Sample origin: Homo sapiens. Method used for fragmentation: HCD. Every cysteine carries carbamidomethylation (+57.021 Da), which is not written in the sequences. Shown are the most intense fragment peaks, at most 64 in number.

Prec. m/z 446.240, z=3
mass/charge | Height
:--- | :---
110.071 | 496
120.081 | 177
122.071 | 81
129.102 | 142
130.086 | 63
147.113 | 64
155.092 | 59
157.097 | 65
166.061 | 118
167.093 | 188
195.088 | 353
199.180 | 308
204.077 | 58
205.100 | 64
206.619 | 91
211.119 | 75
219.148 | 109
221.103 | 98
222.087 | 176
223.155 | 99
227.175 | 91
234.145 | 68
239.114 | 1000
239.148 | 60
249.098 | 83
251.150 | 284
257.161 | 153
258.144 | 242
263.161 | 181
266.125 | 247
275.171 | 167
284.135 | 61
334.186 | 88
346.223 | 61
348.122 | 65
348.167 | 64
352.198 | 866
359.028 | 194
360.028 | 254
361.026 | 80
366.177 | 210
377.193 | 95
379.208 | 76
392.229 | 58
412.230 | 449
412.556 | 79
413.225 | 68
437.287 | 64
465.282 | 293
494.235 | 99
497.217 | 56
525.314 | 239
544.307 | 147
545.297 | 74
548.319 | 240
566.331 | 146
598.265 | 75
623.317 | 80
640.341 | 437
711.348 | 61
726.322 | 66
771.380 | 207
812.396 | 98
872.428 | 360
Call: THIITMDLHQK [50%]; or THLITMDLHQK [50%]
I/L variants: identical fragment masses.
Matched peaks, assuming the first:
mz,ion
147.113,y1
275.171,y2
412.230,y3
206.619,y3(2+)
525.314,y4
263.161,y4(2+)
640.341,y5
771.380,y6
872.428,y7
412.556,y10(3+)
239.114,b2
352.198,b3
465.282,b4
566.331,b5
812.396,b7
129.102,y1-H2O
130.086,y1-NH3
257.161,y2-H2O
258.144,y2-NH3
623.317,y5-NH3
377.193,y6-H2O(2+)
221.103,b2-H2O
334.186,b3-H2O
548.319,b5-H2O
211.119,a2
437.287,a4
199.180,int II-CO
223.155,int HI-CO
227.175,int II
251.150,int HI
266.125,int HQ
348.122,int TMD
366.177,int DLH
379.208,int LHQ
494.235,int DLHQ
497.217,int MDLH
110.071,imm H